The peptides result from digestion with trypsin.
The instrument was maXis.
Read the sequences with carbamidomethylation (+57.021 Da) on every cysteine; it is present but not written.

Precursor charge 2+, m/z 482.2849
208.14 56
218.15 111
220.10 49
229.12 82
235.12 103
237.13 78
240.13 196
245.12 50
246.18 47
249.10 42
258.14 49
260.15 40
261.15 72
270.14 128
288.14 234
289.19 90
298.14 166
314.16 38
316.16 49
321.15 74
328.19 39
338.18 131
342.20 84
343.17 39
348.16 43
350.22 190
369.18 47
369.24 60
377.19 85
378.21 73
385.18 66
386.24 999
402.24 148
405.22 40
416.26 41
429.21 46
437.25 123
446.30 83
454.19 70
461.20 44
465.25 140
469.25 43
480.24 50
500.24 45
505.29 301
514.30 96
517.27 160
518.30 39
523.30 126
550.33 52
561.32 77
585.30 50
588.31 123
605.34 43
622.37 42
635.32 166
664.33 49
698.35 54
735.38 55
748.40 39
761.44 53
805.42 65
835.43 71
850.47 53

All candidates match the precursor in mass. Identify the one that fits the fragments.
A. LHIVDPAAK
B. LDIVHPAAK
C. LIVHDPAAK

Option: B; peptide: LDIVHPAAK. Matching the b and y ions to the spectrum gives 4 for A, 8 for B and 4 for C.

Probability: 99%
Explained peaks: y2 = 218.15; b2 = 229.12; int(PAA) = 240.13; y3 = 289.19; int(DIV) = 328.19; b3 = 342.20; int(IVH) = 350.22; int(HPAA) = 377.19; y4 = 386.24; int(VHPA) = 405.22; int(DIVH) = 465.25; y5 = 523.30; y6-NH3 = 605.34; y6 = 622.37; y8 = 850.47